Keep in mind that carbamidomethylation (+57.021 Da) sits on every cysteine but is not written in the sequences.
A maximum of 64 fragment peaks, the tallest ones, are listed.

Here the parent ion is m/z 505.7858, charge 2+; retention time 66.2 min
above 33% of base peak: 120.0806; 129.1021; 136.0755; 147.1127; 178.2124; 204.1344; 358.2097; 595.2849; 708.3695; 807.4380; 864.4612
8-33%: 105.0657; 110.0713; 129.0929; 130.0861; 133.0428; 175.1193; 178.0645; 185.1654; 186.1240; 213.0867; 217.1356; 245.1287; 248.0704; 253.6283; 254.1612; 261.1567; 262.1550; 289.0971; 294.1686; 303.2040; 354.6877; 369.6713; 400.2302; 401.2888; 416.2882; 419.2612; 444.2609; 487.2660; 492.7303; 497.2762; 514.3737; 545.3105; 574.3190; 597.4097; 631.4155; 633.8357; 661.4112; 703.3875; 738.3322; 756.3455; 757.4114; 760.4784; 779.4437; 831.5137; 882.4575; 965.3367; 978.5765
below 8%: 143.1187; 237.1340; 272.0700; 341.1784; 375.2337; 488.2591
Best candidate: PRPEDLVGK - 0.99
Modified residues: none
Molecular formula: C44H75N13O14
Cleavages seen: 5 of 8
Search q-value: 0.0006
Termini: one end was not made by the enzyme
What each peak is: 204.1344 = y2; 807.4380 = b7; 129.1021 = y1-H2O; 708.3695 = b6; 595.2849 = b5; 147.1127 = y1; 864.4612 = b8; 779.4437 = a7; 186.1240 = y2-H2O; 254.1612 = b2; 130.0861 = y1-NH3; 757.4114 = y7; 303.2040 = y3; 354.6877 = b6++; 416.2882 = y4; 497.2762 = prec-NH3++; 237.1340 = b2-NH3

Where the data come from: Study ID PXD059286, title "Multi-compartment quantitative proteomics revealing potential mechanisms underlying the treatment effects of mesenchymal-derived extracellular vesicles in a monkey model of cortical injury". Sample organism: Macaca mulatta. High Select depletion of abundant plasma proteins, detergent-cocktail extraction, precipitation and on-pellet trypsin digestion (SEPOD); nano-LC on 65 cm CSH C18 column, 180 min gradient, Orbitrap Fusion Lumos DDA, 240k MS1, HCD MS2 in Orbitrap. Protein cleavage by trypsin. Measured on Orbitrap Fusion Lumos (HCD).